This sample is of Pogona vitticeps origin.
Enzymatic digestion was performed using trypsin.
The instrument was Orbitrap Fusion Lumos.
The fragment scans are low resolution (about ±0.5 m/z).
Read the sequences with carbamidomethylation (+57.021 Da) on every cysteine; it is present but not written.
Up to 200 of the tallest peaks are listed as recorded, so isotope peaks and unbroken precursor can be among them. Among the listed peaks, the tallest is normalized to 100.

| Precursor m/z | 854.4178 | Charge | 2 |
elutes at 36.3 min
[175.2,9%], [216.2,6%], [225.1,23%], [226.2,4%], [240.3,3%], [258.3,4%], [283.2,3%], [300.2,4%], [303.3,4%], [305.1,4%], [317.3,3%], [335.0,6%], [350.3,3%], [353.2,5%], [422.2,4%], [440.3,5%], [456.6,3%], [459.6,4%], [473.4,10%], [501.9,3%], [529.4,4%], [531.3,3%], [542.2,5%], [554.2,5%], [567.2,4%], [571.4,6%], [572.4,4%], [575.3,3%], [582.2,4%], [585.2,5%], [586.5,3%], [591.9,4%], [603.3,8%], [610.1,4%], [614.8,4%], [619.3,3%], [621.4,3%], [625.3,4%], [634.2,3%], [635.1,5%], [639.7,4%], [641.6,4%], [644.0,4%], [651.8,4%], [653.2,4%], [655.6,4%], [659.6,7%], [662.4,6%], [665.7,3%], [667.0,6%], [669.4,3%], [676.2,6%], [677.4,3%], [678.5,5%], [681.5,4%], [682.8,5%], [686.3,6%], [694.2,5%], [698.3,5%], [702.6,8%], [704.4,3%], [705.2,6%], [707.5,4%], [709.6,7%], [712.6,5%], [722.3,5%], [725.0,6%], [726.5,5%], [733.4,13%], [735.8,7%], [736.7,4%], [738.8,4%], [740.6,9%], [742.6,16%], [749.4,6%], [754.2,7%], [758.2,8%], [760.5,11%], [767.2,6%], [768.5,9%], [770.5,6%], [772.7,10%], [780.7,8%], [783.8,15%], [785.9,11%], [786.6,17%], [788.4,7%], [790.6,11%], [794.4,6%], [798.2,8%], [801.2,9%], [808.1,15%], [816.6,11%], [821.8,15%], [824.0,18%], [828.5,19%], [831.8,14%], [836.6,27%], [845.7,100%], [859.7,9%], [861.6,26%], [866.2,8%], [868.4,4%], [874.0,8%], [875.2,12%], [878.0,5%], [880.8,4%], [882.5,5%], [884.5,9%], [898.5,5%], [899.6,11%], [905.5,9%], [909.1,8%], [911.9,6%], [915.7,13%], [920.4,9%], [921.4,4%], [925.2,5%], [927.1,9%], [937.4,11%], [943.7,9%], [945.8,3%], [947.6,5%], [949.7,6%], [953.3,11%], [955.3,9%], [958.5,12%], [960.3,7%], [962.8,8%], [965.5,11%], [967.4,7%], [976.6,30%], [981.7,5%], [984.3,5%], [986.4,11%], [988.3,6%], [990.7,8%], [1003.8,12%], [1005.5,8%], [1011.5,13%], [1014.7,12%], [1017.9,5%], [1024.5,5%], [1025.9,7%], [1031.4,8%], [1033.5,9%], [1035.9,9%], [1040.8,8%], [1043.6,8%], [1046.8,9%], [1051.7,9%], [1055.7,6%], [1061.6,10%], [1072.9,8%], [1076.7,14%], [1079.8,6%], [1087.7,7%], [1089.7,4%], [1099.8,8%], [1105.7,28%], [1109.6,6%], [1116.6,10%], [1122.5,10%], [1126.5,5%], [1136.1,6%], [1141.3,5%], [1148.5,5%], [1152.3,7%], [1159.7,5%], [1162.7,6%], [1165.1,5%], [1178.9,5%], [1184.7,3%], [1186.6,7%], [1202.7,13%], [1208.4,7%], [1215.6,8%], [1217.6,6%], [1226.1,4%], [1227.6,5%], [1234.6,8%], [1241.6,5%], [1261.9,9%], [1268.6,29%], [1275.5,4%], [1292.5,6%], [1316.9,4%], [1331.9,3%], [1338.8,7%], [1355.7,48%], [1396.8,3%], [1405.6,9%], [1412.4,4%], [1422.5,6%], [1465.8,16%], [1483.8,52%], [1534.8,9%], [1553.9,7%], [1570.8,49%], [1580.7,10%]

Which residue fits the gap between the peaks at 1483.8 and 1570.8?
They sit 87.0 apart, and that matches serine (S) (residue mass 87.0).

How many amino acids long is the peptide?
The peptide is 15 residues long.

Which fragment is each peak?
175.2 = y1; 225.1 = b2; 303.3 = y2; 353.2 = b3; 422.2 = b4-H2O; 440.3 = b4; 473.4 = y4; 572.4 = y5; 575.3 = a5; 585.2 = b5-H2O; 603.3 = b5; 659.6 = y6; 742.6 = y13++ or y7-H2O; 760.5 = y7; 785.9 = y14++; 845.7 = prec-H2O++; 861.6 = y8; 920.4 = a8; 958.5 = y9-H2O; 976.6 = y9; 1105.7 = y10; 1217.6 = b11-H2O; 1268.6 = y11; 1292.5 = b12; 1355.7 = y12; 1405.6 = b13; 1465.8 = y13-H2O; 1483.8 = y13; 1570.8 = y14

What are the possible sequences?
HSQSYEDTTSVGLKR 99%

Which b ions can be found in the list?
b2, b3, b4, b5, b12 and b13.